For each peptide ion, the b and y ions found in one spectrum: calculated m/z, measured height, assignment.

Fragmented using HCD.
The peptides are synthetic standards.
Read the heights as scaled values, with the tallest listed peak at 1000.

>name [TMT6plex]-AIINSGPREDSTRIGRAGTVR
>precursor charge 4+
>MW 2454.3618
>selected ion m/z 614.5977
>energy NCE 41
mass | Rel. Int. | assignment
175.119 | 1000 | y_1+
274.187 | 53 | y_2+
301.207 | 340 | b_1+
330.201 | 43 | y_6++
358.712 | 21 | y_7++
375.235 | 32 | y_3+
391.899 | 96 | y_11+++
414.291 | 617 | b_2+
415.254 | 64 | y_8++
430.241 | 21 | y_12+++
432.257 | 96 | y_4+
493.304 | 21 | y_9++
503.294 | 223 | y_5+
519.817 | 53 | b_8++
527.375 | 404 | b_3+
542.964 | 74 | b_13+++
543.828 | 21 | y_10++
584.338 | 53 | b_9++
587.344 | 160 | y_11++
641.418 | 223 | b_4+
641.851 | 383 | b_10++
681.367 | 43 | y_19+++
685.367 | 64 | b_11++
694.385 | 53 | b_18+++
709.379 | 32 | y_13++
719.061 | 21 | y_20+++
728.068 | 21 | b_19+++
735.891 | 64 | b_12++
761.091 | 213 | b_20+++
785.472 | 85 | b_6+

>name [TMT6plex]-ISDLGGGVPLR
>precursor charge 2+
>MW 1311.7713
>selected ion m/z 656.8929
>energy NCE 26
mass | Rel. Int. | assignment
175.119 | 270 | y_1+
343.254 | 320 | b_1+
385.256 | 110 | y_3+
430.286 | 60 | b_2+
484.324 | 20 | y_4+
541.346 | 30 | y_5+
545.313 | 1000 | b_3+
598.367 | 40 | y_6+
655.389 | 100 | y_7+
658.397 | 100 | b_4+
768.473 | 970 | y_8+
772.440 | 30 | b_6+
829.462 | 100 | b_7+
883.500 | 80 | y_9+
928.530 | 450 | b_8+
970.532 | 400 | y_10+
1138.667 | 180 | b_10+

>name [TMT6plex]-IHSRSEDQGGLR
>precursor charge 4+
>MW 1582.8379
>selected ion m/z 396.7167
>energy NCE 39
mass | Rel. Int. | assignment
144.605 | 25 | y_2++
173.116 | 49 | y_3++
175.119 | 1000 | y_1+
240.660 | 136 | b_2++
241.820 | 62 | b_4+++
270.831 | 25 | b_5+++
284.176 | 25 | b_3++
288.203 | 296 | y_2+
313.845 | 49 | b_6+++
343.254 | 519 | b_1+
345.224 | 420 | y_3+
352.187 | 62 | b_7+++
362.227 | 136 | b_4++
402.246 | 580 | y_4+
405.743 | 37 | b_5++
470.264 | 185 | b_6++
480.313 | 136 | b_2+
527.778 | 407 | b_7++
530.305 | 49 | y_5+
552.773 | 12 | y_10++
567.345 | 62 | b_3+
645.331 | 12 | y_6+

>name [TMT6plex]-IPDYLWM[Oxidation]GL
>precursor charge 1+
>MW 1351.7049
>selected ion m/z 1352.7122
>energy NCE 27
mass | Rel. Int. | assignment
336.159 | 40 | y_3+
343.254 | 900 | b_1+
440.307 | 30 | b_2+
522.238 | 160 | y_4+
555.334 | 960 | b_3+
635.322 | 40 | y_5+
718.397 | 430 | b_4+
798.385 | 40 | y_6+
831.481 | 960 | b_5+
1010.465 | 1000 | y_8+
1017.561 | 690 | b_6+
1164.596 | 310 | b_7+
1221.618 | 80 | b_8+

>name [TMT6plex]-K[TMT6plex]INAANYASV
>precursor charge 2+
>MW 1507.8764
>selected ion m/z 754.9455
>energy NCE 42
mass | Rel. Int. | assignment
118.086 | 50 | y_1+
205.118 | 110 | y_2+
478.818 | 610 | b_5++
535.840 | 1000 | b_6++
587.428 | 160 | b_1+
617.371 | 70 | b_7++
652.890 | 20 | b_8++
700.512 | 40 | b_2+
814.555 | 90 | b_3+
885.592 | 70 | b_4+
956.629 | 50 | b_5+
1070.672 | 100 | b_6+

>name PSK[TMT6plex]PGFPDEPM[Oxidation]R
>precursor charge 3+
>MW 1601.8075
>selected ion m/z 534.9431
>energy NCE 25
mass | Rel. Int. | assignment
175.119 | 50 | y_1+
185.092 | 70 | b_2+
271.679 | 190 | b_3++
320.205 | 60 | b_4++
348.716 | 90 | b_5++
380.668 | 420 | y_6++
419.207 | 80 | y_3+
422.250 | 890 | b_6++
454.203 | 60 | y_7++
470.776 | 40 | b_7++
528.290 | 110 | b_8++
531.240 | 580 | y_9++
542.350 | 590 | b_3+
548.250 | 150 | y_4+
592.811 | 60 | b_9++
663.277 | 100 | y_5+
709.869 | 140 | y_10++
714.855 | 20 | b_11++
753.385 | 120 | y_11++
760.329 | 1000 | y_6+
843.493 | 190 | b_6+
907.398 | 60 | y_7+
964.419 | 100 | y_8+
1061.472 | 110 | y_9+

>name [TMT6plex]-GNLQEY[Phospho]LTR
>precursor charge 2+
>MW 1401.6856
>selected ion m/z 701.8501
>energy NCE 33
mass | Rel. Int. | assignment
175.119 | 1000 | y_1+
276.167 | 140 | y_2+
287.192 | 120 | b_1+
389.251 | 70 | y_3+
401.235 | 200 | b_2+
514.319 | 170 | b_3+
632.280 | 240 | y_4+
642.377 | 270 | b_4+
771.420 | 420 | b_5+
1002.466 | 140 | y_7+
1014.450 | 160 | b_6+
1116.509 | 120 | y_8+
1127.534 | 120 | b_7+
1228.581 | 190 | b_8+

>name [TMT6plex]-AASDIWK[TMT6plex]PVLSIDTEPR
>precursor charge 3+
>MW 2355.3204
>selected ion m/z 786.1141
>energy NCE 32
mass | Rel. Int. | assignment
175.119 | 67 | y_1+
272.172 | 1000 | y_2+
301.207 | 67 | b_1+
502.262 | 533 | y_4+
574.303 | 400 | b_4+
615.866 | 933 | b_7++
687.387 | 133 | b_5+
713.927 | 200 | b_9++
742.438 | 67 | y_11++
770.469 | 200 | b_10++
813.985 | 133 | b_11++
817.405 | 67 | y_7+
835.477 | 67 | y_12++
873.467 | 67 | b_6+
892.019 | 267 | y_13++
928.040 | 533 | b_13++
930.489 | 67 | y_8+
1043.085 | 400 | b_15++
1126.610 | 400 | y_10+